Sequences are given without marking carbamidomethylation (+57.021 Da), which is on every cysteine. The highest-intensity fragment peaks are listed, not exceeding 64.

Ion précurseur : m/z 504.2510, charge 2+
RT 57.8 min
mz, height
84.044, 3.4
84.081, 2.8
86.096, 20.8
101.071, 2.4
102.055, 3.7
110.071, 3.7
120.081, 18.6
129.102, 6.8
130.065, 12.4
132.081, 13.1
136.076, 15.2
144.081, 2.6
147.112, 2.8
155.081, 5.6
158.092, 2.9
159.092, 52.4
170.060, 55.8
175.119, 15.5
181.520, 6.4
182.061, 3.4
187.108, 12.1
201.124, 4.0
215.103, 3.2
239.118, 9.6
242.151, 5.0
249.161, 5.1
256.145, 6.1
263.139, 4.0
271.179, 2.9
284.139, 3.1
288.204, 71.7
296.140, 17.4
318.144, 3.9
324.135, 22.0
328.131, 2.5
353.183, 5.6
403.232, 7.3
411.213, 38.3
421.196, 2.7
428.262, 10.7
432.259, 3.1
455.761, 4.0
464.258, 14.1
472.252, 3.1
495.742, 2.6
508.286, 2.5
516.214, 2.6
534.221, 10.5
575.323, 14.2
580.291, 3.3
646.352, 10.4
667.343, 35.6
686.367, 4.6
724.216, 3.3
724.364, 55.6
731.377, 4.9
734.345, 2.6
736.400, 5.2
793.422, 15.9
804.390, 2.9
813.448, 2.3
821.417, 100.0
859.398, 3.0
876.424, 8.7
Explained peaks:
175.12 → y1 +R
288.20 → y2 +L
403.23 → y3 +D
667.34 → y5 +YT
724.36 → y6 +G
821.42 → y7 +P
411.21 → y7^2+
284.14 → b2 +WP
158.09 → y1-NH3
271.18 → y2-NH3
804.39 → y7-NH3
256.15 → a2
495.74 → precursor-NH3^2+
155.08 → internal PG
318.14 → internal PGY
534.22 → internal PGYTD
86.10 → imm(L/I)
136.08 → imm(Y)
159.09 → imm(W)
What it could be:
#1 WPGYTDLR [high, 99%]
Formula: C47H66N12O13
Precursor error: +0.2 ppm
Matched intensity: 56%
Bond coverage: 6 of 7
Species: Toxoplasma gondii
Precursor neutral mass: 1006.487 Da
Order not fixed by the main ion series: Y4-T5

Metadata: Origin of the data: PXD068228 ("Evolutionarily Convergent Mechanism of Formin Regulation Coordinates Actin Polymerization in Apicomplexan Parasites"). Sample: Toxoplasma gondii ME49. Recorded for this sample: strain: ME49; extract: in-gel tryptic digest. Digestion protease: trypsin. Acquisition instrument: Orbitrap Eclipse.